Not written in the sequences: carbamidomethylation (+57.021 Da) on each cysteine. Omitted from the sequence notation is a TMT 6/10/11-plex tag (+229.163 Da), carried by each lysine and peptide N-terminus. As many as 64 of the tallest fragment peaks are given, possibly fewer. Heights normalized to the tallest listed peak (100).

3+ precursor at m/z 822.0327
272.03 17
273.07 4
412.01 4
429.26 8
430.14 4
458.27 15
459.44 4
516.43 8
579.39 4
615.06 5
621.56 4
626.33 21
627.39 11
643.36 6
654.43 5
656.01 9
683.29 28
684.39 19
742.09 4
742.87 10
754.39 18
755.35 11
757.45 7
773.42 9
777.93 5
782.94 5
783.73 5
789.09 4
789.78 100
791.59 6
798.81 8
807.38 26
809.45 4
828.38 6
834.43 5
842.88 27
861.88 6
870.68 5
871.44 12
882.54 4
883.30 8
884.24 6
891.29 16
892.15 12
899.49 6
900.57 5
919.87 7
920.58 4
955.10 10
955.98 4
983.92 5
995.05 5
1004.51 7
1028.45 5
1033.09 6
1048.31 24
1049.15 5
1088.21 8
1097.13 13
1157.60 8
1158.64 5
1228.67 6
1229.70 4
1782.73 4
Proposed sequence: GAASGPSAAEEAGS[Phospho]EEAGPAGEPR
Assignment confidence: very high
Also possible: -
Modifications: phosphorylation on S14
Elemental formula: C94[13C]4H156N28[15N]O43P
Calculated monoisotopic mass: 2463.0754 Da
Mass error: +0.4 ppm
Matched intensity: 65%
Precursor neutral mass: 2463.076 Da
Explained peaks: y2 272.03, b3 429.26, y4 458.27, y4 M+1 459.44, b4 516.43, y6 626.33, y6 M+1 627.39, b13++ 643.36, y13++ 654.43, y7 683.29, y8 754.39, y8 M+1 755.35, b7 757.45, prec-H3PO4+++ 789.78, b8 828.38, b17-H3PO4++ 842.88, y9 883.30, y9 M+1 884.24, b17++ 891.29, b9 899.49, b20-H3PO4++ 955.10, b21-H3PO4++ 983.92, b20-H2O++ 995.05, b10 1028.45, b22-H3PO4++ 1048.31, b22-H2O++ 1088.21, b22++ 1097.13, b11 1157.60, b11 M+1 1158.64, b12 1228.67, b12 M+1 1229.70

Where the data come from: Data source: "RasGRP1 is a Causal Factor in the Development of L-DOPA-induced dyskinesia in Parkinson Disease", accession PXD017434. Sample from Mus musculus. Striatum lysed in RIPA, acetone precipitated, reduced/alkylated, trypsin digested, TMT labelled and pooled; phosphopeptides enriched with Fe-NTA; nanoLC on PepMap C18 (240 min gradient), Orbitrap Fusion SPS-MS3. Sample conditions: material: striatum; treatment: L-DOPA; extract: phosphopeptide enrichment (Fe-NTA). Digest: trypsin. Mass spectrometer: Orbitrap Fusion. Fragmentation method: CID. The fragment scans are low resolution (about ±0.5 m/z).